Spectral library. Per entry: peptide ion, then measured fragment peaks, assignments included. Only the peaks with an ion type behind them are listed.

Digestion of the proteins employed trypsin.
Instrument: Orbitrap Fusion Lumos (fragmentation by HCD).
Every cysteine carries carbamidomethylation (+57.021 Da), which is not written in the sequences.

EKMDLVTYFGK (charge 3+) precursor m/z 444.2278
714.38	92 (y6)
698.35	37 (b6-H2O)
617.30	289 (b5)
615.31	1000 (y5)
599.28	380 (b5-H2O)
589.30	63 (a5)
514.26	379 (y4)
504.21	135 (b4)
488.25	60 (internal-KMDL)
486.20	240 (b4-H2O)
412.19	43 (internal-TYF)
371.17	77 (b3-H2O)
360.16	120 (internal-MDL)
351.20	938 (y3)
308.16	39 (y5++)
265.12	204 (internal-TY)
258.14	118 (b2)
247.07	88 (internal-MD)
240.13	188 (b2-H2O)
237.12	431 (internal-TY-CO)
229.12	44 (internal-DL)
204.13	595 (y2)
201.12	104 (internal-VT)
186.12	104 (y2-H2O)
147.11	193 (y1)
136.08	369 (imm(Y))
130.09	91 (y1-NH3)
129.10	400 (y1-H2O)
120.08	663 (imm(F))
Assignment confidence: very high, 99%